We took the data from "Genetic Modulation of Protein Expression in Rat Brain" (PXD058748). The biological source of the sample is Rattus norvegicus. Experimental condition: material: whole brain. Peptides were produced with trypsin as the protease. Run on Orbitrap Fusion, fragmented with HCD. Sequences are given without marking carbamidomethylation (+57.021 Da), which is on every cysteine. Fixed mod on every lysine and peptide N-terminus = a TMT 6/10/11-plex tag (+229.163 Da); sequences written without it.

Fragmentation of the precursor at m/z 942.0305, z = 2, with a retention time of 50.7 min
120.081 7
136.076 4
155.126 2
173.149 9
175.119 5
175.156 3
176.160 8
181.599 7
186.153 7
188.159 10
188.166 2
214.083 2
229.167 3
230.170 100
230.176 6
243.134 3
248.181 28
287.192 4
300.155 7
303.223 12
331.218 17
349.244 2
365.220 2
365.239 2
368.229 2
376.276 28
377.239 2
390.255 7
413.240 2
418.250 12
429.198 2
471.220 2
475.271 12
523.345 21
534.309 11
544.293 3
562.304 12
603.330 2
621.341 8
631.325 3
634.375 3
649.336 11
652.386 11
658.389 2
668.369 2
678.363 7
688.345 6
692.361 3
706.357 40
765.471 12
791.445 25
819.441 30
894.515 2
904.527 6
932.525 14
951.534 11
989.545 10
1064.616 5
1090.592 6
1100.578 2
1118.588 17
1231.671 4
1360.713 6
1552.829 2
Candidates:
- TSGSSGLLGELEFK (99%)
Calculated mass: 1882.0453 Da
Precursor mass error: +0.6 ppm
Intensity explained: 80%
Cleavages seen: 13 of 13
Measured neutral mass: 1882.046 Da
Marked peaks: [(230.170, "whole tag"), (706.357, "b6"), (819.441, "b7"), (376.276, "y1"), (791.445, "a7"), (523.345, "y2"), (1118.588, "b10"), (331.218, "b1"), (932.525, "b8"), (303.223, "a1"), (562.304, "b4"), (765.471, "y4"), (418.250, "b2"), (475.271, "b3"), (951.534, "y6"), (652.386, "y3"), (534.309, "a4"), (649.336, "b5"), (989.545, "b9"), (621.341, "a5"), (120.081, "immonium F"), (390.255, "a2"), (678.363, "a6"), (300.155, "internal LGE"), (1090.592, "a10"), (1360.713, "b12"), (688.345, "b6-H2O"), (904.527, "a8"), (1064.616, "y7"), (1231.671, "b11"), (631.325, "b5-H2O"), (544.293, "b4-H2O"), (243.134, "internal EL"), (634.375, "y3-H2O"), (1552.829, "y13"), (429.198, "internal GELE"), (894.515, "y5"), (413.240, "internal LLGE"), (1100.578, "b10-H2O")]